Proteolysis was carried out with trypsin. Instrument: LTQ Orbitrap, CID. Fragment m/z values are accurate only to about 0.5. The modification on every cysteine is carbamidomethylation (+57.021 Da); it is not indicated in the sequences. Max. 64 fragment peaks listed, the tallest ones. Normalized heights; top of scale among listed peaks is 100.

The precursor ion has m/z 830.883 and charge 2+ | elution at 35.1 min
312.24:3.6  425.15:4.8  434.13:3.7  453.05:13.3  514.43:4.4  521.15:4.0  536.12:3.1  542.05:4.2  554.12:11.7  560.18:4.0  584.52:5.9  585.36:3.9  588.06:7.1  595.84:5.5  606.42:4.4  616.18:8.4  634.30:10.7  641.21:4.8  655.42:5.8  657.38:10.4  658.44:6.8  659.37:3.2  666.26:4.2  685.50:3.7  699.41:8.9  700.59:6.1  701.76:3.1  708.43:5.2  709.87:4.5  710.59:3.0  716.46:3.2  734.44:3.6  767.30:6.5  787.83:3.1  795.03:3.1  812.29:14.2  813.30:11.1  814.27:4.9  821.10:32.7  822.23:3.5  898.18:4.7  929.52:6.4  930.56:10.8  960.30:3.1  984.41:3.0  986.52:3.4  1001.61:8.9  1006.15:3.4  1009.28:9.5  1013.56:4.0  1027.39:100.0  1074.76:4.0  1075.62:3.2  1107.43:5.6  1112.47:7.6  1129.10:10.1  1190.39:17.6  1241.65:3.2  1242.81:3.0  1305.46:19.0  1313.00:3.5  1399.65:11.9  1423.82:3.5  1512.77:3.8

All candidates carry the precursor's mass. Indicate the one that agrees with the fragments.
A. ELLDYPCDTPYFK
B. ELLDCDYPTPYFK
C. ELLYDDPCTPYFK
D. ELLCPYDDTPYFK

Choice A (ELLDYPCDTPYFK). Matching the b and y ions to the spectrum gives 12 for A, 8 for B, 9 for C and 6 for D.

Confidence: confident
Fragment ions: 554.12 y4, 655.42 y5, 930.56 y7, 1027.39 y8, 1190.39 y9, 595.84 y9++, 1305.46 y10, 709.87 y11++, 634.30 b5, 1107.43 b9, 1009.28 y8-H2O, 453.05 b4-H2O, 616.18 b5-H2O